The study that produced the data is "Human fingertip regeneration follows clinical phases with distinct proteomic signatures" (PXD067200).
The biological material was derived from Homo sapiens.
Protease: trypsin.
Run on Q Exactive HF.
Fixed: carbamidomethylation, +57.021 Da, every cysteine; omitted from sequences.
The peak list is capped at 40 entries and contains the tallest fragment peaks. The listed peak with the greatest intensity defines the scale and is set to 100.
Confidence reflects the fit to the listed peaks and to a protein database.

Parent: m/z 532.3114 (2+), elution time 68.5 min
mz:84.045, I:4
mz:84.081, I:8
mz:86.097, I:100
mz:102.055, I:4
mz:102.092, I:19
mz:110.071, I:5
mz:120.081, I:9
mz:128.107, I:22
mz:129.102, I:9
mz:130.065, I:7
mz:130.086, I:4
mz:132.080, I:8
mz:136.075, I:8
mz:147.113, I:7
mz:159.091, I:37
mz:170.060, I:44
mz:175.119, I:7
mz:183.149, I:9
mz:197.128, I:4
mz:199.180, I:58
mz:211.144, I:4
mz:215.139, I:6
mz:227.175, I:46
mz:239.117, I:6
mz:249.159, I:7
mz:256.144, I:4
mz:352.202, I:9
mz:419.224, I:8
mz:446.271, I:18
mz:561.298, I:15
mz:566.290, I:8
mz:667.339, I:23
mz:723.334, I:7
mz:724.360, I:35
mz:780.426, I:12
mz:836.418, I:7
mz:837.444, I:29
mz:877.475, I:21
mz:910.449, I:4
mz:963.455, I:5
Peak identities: y1 175.119, y5 667.339, y6 780.426, y7 837.444, y7++ 419.224, b2 227.175, a2 199.180, immonium E-H2O 84.045, immonium L/I 86.097, immonium E 102.055, immonium Y 136.075
Peptide: ILGLEYSLR
Chance of being right: 99%
PTMs: none
Calculated mass: 1062.6073 Da
Matched intensity: 46%
Cleavages seen: 4 of 8
Organism: Homo sapiens
Neutral mass: 1062.608 Da